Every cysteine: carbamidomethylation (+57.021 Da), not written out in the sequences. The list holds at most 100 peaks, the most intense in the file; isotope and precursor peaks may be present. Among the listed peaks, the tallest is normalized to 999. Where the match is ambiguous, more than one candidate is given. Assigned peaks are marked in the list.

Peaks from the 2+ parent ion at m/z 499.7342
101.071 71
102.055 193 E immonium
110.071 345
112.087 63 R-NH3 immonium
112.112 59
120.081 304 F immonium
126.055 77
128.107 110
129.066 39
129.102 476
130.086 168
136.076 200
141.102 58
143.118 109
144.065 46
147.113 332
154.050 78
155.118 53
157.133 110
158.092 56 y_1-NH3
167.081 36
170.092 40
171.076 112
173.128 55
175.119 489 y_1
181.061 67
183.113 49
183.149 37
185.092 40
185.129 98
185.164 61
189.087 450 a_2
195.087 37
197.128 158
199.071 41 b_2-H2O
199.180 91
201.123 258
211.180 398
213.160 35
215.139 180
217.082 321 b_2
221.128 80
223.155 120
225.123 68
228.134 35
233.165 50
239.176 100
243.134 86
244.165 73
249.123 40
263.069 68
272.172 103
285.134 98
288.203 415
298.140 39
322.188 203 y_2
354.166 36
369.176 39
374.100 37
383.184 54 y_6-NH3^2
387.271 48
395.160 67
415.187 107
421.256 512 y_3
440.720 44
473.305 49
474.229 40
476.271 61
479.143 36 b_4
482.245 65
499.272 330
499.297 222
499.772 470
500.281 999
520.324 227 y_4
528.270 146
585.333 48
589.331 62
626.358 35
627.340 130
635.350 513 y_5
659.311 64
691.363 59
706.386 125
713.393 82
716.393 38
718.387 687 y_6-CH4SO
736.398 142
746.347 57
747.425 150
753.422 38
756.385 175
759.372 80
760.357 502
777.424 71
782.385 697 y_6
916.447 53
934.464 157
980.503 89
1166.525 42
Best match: SEM(+15.99)DVVFR
Reliability: secure, 99%
Chemical formula: C42H67N11O15S | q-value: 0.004 | Precursor neutral mass: 997.454 Da

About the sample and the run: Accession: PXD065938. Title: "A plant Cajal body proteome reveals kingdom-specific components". Sample: Nicotiana benthamiana. The sample: material: leaf nuclear fractions and isolated Cajal bodies; extract: fluorescence-activated sorted nuclei and particles, crosslink reversed; method: label-free, Orbitrap Exploris 480, top20 HCD; pooled peak list. Digestion: trypsin. Multiply charged fragments may be listed at their singly charged m/z, since the data were charge-deconvoluted.